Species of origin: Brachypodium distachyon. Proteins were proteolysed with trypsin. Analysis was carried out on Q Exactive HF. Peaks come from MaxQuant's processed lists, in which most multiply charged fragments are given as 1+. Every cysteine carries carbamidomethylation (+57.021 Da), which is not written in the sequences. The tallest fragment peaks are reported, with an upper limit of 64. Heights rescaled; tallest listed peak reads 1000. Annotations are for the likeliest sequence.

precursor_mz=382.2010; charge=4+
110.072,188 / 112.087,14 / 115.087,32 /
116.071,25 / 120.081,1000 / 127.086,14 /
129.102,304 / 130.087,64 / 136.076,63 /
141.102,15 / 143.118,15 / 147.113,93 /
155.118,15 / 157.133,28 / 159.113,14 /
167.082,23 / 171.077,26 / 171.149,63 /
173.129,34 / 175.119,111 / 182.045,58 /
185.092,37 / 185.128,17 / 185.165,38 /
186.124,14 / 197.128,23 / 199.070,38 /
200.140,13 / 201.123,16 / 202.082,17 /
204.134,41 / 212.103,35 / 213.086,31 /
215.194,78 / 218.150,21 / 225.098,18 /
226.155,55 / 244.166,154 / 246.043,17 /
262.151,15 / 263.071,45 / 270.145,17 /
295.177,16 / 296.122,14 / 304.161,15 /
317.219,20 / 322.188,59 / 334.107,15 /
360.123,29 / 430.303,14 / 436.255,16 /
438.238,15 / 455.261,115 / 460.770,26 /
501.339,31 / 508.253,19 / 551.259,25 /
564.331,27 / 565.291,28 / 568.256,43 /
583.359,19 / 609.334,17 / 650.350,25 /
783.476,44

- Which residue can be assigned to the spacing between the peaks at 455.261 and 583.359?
  The match is lysine (K): gap 128.098, residue mass 128.095.

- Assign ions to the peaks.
  * 147.113 = y1 +K
* 244.166 = y2 +P
* 455.261 = y4 +PN
* 583.359 = y5 +K
* 783.476 = y7 +SL
* 460.770 = y8(2+) +H
* 129.102 = y1-H2O
* 130.087 = y1-NH3
* 226.155 = y2-H2O
* 438.238 = y4-NH3
* 173.129 = int(SL-CO)
* 185.092 = int(PD-CO)
* 201.123 = int(SL)
* 212.103 = int(PN)
* 213.086 = int(PD)
* 225.098 = int(HS)
* 263.071 = int(DM[Oxidation])
* 360.123 = int(PDM[Oxidation])
* 110.072 = Imm-H
* 120.081 = Imm-F

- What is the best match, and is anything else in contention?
  1. FPDM[Oxidation]VHSLKPNPK (firm, 99%)